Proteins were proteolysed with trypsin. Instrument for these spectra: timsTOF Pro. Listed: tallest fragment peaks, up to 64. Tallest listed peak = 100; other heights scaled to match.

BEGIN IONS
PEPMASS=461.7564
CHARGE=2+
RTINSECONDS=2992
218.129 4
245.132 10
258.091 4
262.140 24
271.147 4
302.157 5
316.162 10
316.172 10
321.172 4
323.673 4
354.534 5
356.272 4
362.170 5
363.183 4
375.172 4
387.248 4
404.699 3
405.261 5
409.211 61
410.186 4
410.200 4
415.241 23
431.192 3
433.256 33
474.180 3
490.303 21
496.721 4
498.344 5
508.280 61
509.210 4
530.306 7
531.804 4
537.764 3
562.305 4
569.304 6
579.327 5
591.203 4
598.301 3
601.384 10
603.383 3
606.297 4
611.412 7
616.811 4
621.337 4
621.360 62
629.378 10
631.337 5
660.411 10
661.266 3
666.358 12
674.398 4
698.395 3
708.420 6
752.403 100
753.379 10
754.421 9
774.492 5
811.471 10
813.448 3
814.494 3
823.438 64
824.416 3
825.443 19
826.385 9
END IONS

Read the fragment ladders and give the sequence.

Precursor m/z = 461.7564, charge = 2+, neutral mass = 921.498 Da.

y series from the C-terminal end, starting value H2O + H+ (19.018):
y2 262.140: +243.122 = a gap that fits D + K, or R + S (order open)
y3 409.211: +147.071 = F
y4 508.280: +99.069 = V
y5 621.360: +113.080 = L/I
y6 752.403: +131.043 = M
y7 823.438: +71.035 = A
The gap from the last y ion to the whole peptide (MH+) is 99.07, which corresponds to V

b ions in order from the N-terminus, measured from a proton (1.007):
b? 302.157: +301.150 = residues left unassigned
b? 415.241: +113.084 = L/I

What the steps support is VAMLVF[243.122 Da]; they leave the rest open. I and L are not distinguished.

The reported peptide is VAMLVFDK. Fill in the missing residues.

243.122: DK, 243.122 by calculation
The whole peptide comes to 921.499 Da, against 921.498 measured.

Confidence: 99%
Fragment ions: 262.140: y2 | 409.211: y3 | 508.280: y4 | 621.360: y5 | 752.403: y6 | 823.438: y7 | 302.157: b3 | 415.241: b4 | 245.132: internal ML | 316.172: internal AML | 362.170: internal VFD